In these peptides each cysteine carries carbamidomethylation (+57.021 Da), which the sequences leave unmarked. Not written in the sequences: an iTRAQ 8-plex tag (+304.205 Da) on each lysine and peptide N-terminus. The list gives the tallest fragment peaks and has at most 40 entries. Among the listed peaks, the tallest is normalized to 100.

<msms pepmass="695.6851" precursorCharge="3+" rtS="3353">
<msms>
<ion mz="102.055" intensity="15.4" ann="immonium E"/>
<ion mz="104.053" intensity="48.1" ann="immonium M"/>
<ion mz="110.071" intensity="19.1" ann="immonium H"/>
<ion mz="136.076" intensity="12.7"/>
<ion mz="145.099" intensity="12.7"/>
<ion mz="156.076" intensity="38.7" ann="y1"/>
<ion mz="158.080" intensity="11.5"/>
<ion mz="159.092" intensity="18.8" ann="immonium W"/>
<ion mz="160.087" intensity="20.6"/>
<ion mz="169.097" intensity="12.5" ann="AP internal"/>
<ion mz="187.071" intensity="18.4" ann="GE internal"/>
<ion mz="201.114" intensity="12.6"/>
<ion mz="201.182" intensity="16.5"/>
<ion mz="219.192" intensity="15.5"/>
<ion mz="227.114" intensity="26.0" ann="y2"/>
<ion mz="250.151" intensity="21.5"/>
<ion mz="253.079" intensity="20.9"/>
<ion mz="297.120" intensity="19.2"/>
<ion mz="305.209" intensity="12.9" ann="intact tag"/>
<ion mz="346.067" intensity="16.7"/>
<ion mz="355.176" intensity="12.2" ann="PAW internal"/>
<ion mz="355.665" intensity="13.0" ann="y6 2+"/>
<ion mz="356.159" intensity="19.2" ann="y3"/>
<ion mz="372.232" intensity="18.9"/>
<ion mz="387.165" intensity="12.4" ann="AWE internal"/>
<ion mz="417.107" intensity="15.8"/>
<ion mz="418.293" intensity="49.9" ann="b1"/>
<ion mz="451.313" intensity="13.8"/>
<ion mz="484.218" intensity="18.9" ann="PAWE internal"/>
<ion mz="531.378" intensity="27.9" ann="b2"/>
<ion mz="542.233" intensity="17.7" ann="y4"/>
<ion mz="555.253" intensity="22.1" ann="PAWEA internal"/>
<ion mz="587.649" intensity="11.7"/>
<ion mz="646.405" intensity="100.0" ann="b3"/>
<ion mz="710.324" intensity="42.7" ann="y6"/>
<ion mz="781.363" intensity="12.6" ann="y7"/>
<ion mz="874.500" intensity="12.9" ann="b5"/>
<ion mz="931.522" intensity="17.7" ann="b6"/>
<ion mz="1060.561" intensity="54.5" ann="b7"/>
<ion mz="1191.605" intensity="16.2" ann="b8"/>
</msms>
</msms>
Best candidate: LIDPMGEMLAPAWEAH [99%]
Mods: only the fixed ones
Chemical formula: C87[13C]7H145N22[15N]O26S2
Backbone bonds with an ion: 13 of 15
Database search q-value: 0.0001
Specificity: one end was not made by the enzyme
Order not fixed by the main ion series: P4-M5, P11-A12

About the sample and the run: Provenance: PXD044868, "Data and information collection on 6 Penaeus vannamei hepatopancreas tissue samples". Sample organism: Penaeus vannamei. Digestion enzyme: trypsin. MS/MS acquired on Q Exactive HF.